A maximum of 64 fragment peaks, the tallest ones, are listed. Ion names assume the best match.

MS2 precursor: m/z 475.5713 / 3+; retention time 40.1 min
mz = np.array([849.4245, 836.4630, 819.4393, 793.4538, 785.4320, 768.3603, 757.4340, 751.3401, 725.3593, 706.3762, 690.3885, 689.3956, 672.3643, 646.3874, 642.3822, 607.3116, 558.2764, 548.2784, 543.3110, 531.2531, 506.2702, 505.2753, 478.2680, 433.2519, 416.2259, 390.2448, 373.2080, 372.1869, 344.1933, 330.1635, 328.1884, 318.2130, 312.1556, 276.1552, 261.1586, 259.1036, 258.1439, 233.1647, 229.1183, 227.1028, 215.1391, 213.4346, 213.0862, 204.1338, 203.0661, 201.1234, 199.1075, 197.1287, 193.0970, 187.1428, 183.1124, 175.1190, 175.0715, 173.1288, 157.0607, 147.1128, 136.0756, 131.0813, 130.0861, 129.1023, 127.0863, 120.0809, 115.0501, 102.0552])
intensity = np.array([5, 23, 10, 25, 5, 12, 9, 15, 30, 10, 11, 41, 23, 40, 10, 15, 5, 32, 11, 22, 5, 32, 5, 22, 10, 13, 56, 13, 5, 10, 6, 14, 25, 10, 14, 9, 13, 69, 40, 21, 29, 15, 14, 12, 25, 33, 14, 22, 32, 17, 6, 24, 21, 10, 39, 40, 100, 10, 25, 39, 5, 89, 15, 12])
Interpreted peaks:
102.0552 immonium E
136.0756 immonium Y
175.1190 y1
201.1234 a2
229.1183 b2
258.1439 internal TVG
312.1556 internal VET-H2O
328.1884 b3
330.1635 internal VET
416.2259 y3-NH3
433.2519 y3
531.2531 y4-NH3
548.2784 y4
558.2764 b5
751.3401 y6-NH3
768.3603 y6
849.4245 y7-H2O
Peptide candidates:
1) VEVETVGYDSK[Carbamyl]R - 90%
PTMs: carbamylation on K11
Share of listed intensity explained: 28%
Bonds covered: 7 of 11
From protein: Alpha-macroglobulin receptor-binding domain-containing protein (DPMN_187016, A0A9D4DN83)
Position in protein: 292-303
Organism: Dreissena polymorpha
Neutral mass: 1423.692 Da

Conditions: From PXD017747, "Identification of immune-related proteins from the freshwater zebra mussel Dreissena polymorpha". The origin of the sample is Dreissena polymorpha. enzyme=trypsin. Run on Q Exactive HF.